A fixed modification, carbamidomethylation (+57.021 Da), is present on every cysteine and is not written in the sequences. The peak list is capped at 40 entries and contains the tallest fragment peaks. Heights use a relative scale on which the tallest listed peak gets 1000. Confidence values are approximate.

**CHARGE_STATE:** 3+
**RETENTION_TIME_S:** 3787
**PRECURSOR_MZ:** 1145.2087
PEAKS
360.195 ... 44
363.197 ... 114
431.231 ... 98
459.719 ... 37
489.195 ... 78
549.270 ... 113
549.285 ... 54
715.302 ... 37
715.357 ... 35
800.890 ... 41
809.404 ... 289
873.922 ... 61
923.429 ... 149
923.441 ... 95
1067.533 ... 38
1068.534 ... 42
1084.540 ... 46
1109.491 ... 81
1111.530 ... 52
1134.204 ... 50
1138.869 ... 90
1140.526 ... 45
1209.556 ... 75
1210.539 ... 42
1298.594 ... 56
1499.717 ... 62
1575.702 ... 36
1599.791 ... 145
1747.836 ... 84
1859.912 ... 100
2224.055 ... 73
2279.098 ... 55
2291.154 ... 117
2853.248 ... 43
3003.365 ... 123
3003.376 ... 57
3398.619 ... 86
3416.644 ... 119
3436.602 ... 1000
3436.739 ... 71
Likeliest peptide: VM(+15.99)LAPNGGNTIADFTVELYNSTGENPYWTSR
Confidence in the match: probable
Next best: none in contention
Modified residues: oxidation on M2 | Chemical formula: C151H225N39O51S | Monoisotopic mass: 3432.5932 Da | Protein: T9SS C-terminal target domain-containing protein (D1632_11970, A0A3M7L6I6) | Organism: Chryseobacterium nematophagum | Observed mass: 3432.604 Da
Peak assignments: {"809.40": "y6", "1599.79": "b16-H2O", "363.20": "y3", "1859.91": "b18", "431.23": "b4", "923.44": "y7", "1109.49": "y9", "2224.06": "b21", "3003.38": "y27", "549.29": "y4", "1084.54": "b11", "360.20": "b3", "1068.53": "b11-NH3 13C", "1210.54": "y10", "1067.53": "b11-NH3"}

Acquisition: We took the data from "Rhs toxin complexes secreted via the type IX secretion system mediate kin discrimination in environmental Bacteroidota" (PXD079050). Source organism: Chryseobacterium nematophagum. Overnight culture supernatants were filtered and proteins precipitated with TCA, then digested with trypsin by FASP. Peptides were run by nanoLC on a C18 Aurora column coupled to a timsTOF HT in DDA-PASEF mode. Sample conditions: material: culture supernatant (secreted proteins); genotype: wild type; time: overnight culture; extract: TCA precipitation. The digesting enzyme was trypsin. The mass spectrometer used for acquisition was timsTOF HT.